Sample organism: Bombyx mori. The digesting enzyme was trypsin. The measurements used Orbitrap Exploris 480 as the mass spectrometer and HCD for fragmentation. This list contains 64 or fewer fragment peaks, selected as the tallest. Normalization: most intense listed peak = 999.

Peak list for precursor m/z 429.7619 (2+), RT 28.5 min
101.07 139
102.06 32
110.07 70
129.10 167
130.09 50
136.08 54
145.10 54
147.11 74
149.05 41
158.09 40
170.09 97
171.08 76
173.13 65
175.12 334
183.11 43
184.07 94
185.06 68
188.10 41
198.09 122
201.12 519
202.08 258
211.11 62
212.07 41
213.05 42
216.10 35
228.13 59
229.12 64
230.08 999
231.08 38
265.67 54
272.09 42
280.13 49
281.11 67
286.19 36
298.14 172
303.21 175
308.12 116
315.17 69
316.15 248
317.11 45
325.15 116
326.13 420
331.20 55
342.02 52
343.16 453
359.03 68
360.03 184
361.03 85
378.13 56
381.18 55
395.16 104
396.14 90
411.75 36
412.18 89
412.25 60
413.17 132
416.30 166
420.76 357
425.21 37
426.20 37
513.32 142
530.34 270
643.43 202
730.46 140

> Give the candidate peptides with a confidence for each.
QSLNIKR
Assignment confidence: near certain

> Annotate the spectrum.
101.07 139 a1
102.06 32 none
110.07 70 none
129.10 167 none
130.09 50 none
136.08 54 none
145.10 54 none
147.11 74 none
149.05 41 none
158.09 40 y1-NH3
170.09 97 none
171.08 76 none
173.13 65 none
175.12 334 y1
183.11 43 none
184.07 94 none
185.06 68 none
188.10 41 a2
198.09 122 b2-H2O
201.12 519 none
202.08 258 none
211.11 62 none
212.07 41 none
213.05 42 none
216.10 35 b2
228.13 59 none
229.12 64 none
230.08 999 none
231.08 38 none
265.67 54 y4++
272.09 42 none
280.13 49 none
281.11 67 none
286.19 36 y2-NH3
298.14 172 none
303.21 175 y2
308.12 116 none
315.17 69 internal SLN
316.15 248 none
317.11 45 none
325.15 116 none
326.13 420 none
331.20 55 none
342.02 52 none
343.16 453 none
359.03 68 none
360.03 184 none
361.03 85 none
378.13 56 none
381.18 55 none
395.16 104 none
396.14 90 none
411.75 36 none
412.18 89 none
412.25 60 none
413.17 132 none
416.30 166 y3
420.76 357 p-H2O++
425.21 37 b4-H2O
426.20 37 b4-NH3
513.32 142 y4-NH3
530.34 270 y4
643.43 202 y5
730.46 140 y6

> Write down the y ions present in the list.
y1, y2, y3, y4, y5 and y6.

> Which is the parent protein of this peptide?
Apolipophorins (A0A8R2AHC4), residues 132 to 138 (not unique: other genes encoding it, 2).

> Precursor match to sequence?
Theoretical m/z = 429.7614, thus error = +1.1 ppm.